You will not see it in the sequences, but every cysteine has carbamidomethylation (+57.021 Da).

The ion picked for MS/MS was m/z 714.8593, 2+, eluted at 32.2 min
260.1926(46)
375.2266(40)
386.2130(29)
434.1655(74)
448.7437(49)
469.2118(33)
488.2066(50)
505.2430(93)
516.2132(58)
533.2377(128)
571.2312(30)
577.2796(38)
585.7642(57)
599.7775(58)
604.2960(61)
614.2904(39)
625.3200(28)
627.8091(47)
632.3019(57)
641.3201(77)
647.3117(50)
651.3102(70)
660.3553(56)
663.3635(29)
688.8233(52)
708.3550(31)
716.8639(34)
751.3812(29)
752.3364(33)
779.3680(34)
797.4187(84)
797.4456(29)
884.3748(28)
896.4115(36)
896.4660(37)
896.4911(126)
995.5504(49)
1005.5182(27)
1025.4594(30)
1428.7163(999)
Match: FGDNVVHDGLDLK (high, 99%)
Chemical formula: C63H97N17O21
Theoretical neutral mass: 1427.7045 Da
Intensity explained: 71%
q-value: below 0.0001
Protein match: ABC transporter ATP-binding protein (CCNA_02404, A0A0H3C8Z9)
Peak identities:
y2: 260.19
y3: 375.23
b4: 434.17
y8^2: 448.74
a5: 505.24
b5-NH3: 516.21
b5: 533.24
y11-NH3^2: 604.30
b6-H2O: 614.29
b6: 632.30
y12^2: 641.32
y6: 660.36
b7-NH3: 752.34
y7: 797.42
b8: 884.37
y8: 896.49
y9: 995.55
parent: 1428.72

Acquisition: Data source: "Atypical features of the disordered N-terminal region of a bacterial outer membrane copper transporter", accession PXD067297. Taxon: Caulobacter vibrioides NA1000. Sample conditions: strain: NA1000; medium: PYE. Peptides were produced with trypsin as the protease. Data were collected on timsTOF Pro.